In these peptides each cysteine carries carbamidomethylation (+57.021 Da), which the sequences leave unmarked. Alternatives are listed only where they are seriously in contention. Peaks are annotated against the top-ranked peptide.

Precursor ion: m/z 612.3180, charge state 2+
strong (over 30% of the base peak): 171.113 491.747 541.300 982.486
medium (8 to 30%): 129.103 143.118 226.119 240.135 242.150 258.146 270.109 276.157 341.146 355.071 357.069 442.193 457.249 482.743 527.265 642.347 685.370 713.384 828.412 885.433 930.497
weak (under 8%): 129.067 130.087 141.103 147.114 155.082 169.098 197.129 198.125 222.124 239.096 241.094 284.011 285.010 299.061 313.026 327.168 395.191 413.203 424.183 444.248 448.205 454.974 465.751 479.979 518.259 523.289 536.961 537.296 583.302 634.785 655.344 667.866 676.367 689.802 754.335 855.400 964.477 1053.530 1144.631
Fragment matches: 129.103 (y1-H2O), 130.087 (y1-NH3), 141.103 (internal-AP-CO), 143.118 (a2), 147.114 (y1), 155.082 (internal-PG), 169.098 (internal-AP), 171.113 (b2), 226.119 (internal-APG), 240.135 (internal-AAP), 242.150 (b3), 258.146 (y2-H2O), 270.109 (internal-PGD), 276.157 (y2), 341.146 (internal-APGD), 395.191 (internal-PPAE), 442.193 (internal-PGDAT), 444.248 (y4), 482.743 (y10-H2O++), 491.747 (y10++), 518.259 (y11-H2O++), 523.289 (y5-H2O), 527.265 (y11++), 541.300 (y5), 642.347 (y6), 713.384 (y7), 828.412 (y8), 885.433 (y9), 964.477 (y10-H2O), 982.486 (y10), 1053.530 (y11)
Best match: VAAPGDATPPAEK - secure
Elemental formula: C53H86N14O19; Precursor error: +1.7 ppm; Protein: Serine/threonine-protein phosphatase 1 regulatory subunit 10 (PPP1R10, Q96QC0); Location: 249-261; Protein's organism: Homo sapiens

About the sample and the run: Sample: Homo sapiens. Fragment ions were generated by HCD.